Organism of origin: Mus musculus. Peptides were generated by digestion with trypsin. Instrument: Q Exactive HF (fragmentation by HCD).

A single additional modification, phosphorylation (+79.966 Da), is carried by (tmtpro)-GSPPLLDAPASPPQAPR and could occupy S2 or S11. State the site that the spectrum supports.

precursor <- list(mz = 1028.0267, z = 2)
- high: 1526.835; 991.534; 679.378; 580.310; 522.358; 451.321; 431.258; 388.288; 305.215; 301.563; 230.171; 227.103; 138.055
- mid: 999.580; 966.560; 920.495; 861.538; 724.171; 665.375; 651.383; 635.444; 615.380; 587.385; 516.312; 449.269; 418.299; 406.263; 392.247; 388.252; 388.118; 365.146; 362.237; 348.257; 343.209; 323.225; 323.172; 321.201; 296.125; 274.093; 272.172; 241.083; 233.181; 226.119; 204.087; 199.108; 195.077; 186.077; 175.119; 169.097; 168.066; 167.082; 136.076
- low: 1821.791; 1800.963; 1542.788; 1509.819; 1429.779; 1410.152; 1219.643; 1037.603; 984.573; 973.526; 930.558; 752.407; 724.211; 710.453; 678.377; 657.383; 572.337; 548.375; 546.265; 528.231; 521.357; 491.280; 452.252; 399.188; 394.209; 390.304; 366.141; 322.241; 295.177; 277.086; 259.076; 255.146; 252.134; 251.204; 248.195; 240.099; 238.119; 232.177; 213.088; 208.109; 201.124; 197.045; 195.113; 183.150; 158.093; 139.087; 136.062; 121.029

When tested against y9 at 920.495, y10 at 991.534 and y15 at 1526.835, the placement at S2 holds and the placement at S11 does not. S2 is the site: (tmtpro)-GS(ph)PPLLDAPASPPQAPR.

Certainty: very likely
Marked peaks: 158.093 y1-NH3 | 175.119 y1 | 255.146 y2-NH3 | 272.172 y2 | 305.215 whole tag | 323.172 internal-PPQ | 343.209 y3 | 362.237 b1 | 394.209 internal-PPQA | 431.258 b2-H3PO4 | 665.375 y6 | 752.407 y7 | 920.495 y9 | 966.560 b7-H3PO4 | 973.526 y10-H2O | 991.534 y10 | 1037.603 b8-H3PO4 | 1219.643 y12 | 1429.779 y14 | 1509.819 y15-NH3 | 1526.835 y15